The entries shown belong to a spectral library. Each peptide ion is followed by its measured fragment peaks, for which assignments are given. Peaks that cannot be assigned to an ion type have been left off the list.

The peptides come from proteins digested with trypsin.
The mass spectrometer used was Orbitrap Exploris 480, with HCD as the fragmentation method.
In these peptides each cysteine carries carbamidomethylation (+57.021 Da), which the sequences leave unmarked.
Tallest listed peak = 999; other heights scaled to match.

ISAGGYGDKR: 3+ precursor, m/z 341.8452
101.07 50 internal-AG-CO
112.09 30 immonium R-NH3
129.07 97 internal-AG
131.08 917 internal-SA-CO
136.08 536 immonium Y
141.07 32 internal-SA-H2O
159.08 453 internal-SA
173.13 304 a2
175.12 288 y1
183.11 39 b2-H2O
186.09 43 internal-AGG
193.10 84 internal-GY-CO
201.12 128 b2
216.10 80 internal-SAG
221.09 26 internal-GY
238.14 27 y4 2+
244.17 110 a3
273.12 72 internal-SAGG
278.11 26 internal-GGY
286.19 26 y2-NH3
303.21 780 y2
319.67 184 y5 2+
336.12 29 internal-YGD
348.18 300 y6 2+
376.69 850 y7 2+
412.21 432 y8 2+
418.24 52 y3
455.72 417 y9 2+
475.26 393 y4
638.33 207 y5
695.35 225 y6
735.34 37 y7-NH3
752.37 999 y7
823.40 36 y8
Probability correct: 0.99

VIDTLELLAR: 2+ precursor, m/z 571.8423
175.12 52 y1
185.16 724 a2
201.12 21 internal-ID-CO
213.16 183 b2
215.14 12 internal-TL
217.08 34 internal-DT
229.12 24 internal-ID
246.16 42 y2
312.16 34 internal-IDT-H2O
328.19 57 b3
330.17 29 internal-IDT
356.22 10 internal-LEL
359.24 46 y3
411.22 25 b4-H2O
429.23 40 b4
456.76 10 y8-H2O 2+
459.21 17 internal-DTLE
472.32 105 y4
513.30 13 y9-H2O 2+
583.35 12 y5-H2O
601.37 234 y5
714.45 158 y6
815.50 222 y7
912.51 84 y8-H2O
930.53 999 y8
1025.59 12 y9-H2O
1043.61 91 y9
Probability correct: 0.99

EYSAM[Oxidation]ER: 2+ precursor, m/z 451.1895
102.06 162 a1
136.08 590 immonium Y
175.12 368 y1
265.12 525 a2
273.14 65 y5-CH4SO 2+
275.10 140 b2-H2O
304.16 208 y2
305.14 160 y5 2+
362.13 108 b3-H2O
387.20 198 y3-CH4SO
458.24 221 y4-CH4SO
522.23 383 y4
545.27 712 y5-CH4SO
591.26 68 y5-H2O
609.27 999 y5
Probability correct: 0.95

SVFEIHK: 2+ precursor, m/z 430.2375
110.07 123 immonium H
120.08 206 immonium F
129.10 61 y1-H2O
130.09 45 y1-NH3
147.11 85 y1
159.11 999 a2
187.11 176 b2
223.16 11 internal-IH-CO
249.12 16 internal-FE-CO
251.15 40 internal-IH
266.16 79 y2-H2O
277.12 36 internal-FE
284.17 167 y2
337.19 79 y5 2+
379.25 13 y3-H2O
380.19 18 internal-EIH
386.72 20 y6 2+
397.26 81 y3
421.23 13 p-H2O 2+
463.22 10 b4
508.29 27 y4-H2O
526.30 81 y4
527.26 70 internal-FEIH
655.36 36 y5-H2O
673.37 515 y5
Probability correct: 0.99

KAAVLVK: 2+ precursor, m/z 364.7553
101.11 66 a1
129.10 999 y1-H2O
130.09 474 y1-NH3
147.11 669 y1
183.11 54 b2-NH3
242.15 135 internal-AAV
246.18 129 y2
253.17 145 b3-H2O
284.20 81 internal-AVL
353.22 127 b4-NH3
355.24 150 internal-AAVL
356.24 476 p-NH3 2+
359.27 80 y3
455.33 53 a5
466.30 126 b5-NH3
483.33 168 b5
529.37 208 y5
600.41 547 y6
Probability correct: 0.99

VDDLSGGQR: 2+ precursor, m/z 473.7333
101.07 91 immonium Q
112.09 68 immonium R-NH3
158.09 72 y1-NH3
173.13 85 internal-LS-CO
175.12 592 y1
183.11 55 internal-LS-H2O
186.09 107 internal-GQ
187.11 744 a2
201.12 181 internal-LS
215.10 432 b2
286.15 71 y2-NH3
330.13 535 b3
343.17 56 y3-NH3
360.20 53 y3
417.22 345 y4
504.25 999 y5
617.34 376 y6
732.36 692 y7
829.38 51 y8-H2O
847.39 676 y8
Probability correct: 0.99